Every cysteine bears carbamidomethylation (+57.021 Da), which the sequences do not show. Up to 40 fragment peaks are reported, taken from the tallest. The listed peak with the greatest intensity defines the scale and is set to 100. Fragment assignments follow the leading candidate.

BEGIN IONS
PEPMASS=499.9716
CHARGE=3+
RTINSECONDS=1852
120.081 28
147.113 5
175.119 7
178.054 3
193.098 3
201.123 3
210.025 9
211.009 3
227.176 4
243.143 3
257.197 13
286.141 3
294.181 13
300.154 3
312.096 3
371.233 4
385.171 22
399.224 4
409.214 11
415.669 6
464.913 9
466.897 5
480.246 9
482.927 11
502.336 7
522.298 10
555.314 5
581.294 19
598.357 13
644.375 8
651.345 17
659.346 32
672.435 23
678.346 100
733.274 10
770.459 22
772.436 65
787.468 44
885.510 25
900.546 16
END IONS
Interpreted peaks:
147.11 y1+ +K
502.34 y4+ +NKL
672.44 y6+ +GI
787.47 y7+ +D
900.55 y8+ +I
598.36 b6+
What it could be: {"AKIEGVIDGINKLK": 0.90}
Mods: none; Chemical formula: C67H120N18O20; Precursor mass error: +0.2 ppm; Share of listed intensity explained: 18%; Bond coverage: 5 of 13; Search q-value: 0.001; Protein: Obg-like ATPase 1 (CHLRE_02g104900v5, A8I495); Location: 157-170; Measured neutral mass: 1496.893 Da

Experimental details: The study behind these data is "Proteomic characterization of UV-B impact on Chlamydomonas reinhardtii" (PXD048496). Origin (species): Chlamydomonas reinhardtii. Enzyme: trypsin. Which instrument? Q Exactive HF.